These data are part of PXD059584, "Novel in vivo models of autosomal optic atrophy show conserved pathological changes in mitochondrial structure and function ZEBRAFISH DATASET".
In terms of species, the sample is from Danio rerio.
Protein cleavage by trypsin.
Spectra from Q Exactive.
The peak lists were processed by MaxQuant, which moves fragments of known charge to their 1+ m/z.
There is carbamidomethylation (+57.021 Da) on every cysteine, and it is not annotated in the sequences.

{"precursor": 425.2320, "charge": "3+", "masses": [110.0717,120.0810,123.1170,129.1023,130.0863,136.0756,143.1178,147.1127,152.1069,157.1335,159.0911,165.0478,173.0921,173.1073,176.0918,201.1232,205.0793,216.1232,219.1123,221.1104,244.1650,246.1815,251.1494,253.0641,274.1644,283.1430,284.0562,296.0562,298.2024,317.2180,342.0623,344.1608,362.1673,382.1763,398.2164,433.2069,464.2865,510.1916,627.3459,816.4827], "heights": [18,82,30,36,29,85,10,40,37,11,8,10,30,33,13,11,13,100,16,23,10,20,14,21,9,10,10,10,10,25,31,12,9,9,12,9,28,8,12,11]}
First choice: APYTLTYFAVK
Est. probability: 0.99
Monoisotopic mass: 1272.6754 Da; Mass error: -1.0 ppm; Explained intensity: 41%; Bonds covered: 6 of 10; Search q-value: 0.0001; Protein: Glutathione S-transferase (gstp1.2, Q9DDU5); Position in protein: 2-12; Taxon: Danio rerio; Residues the ladder does not order: A1-T4, L5-T6
Matched peaks: 120.08 imm. F, 129.10 y_1-H2O, 130.09 y_1-NH3, 136.08 imm. Y, 147.11 y_1, 246.18 y_2, 317.22 y_3, 382.18 int. YFA, 433.21 b_4, 464.29 y_4, 627.35 y_5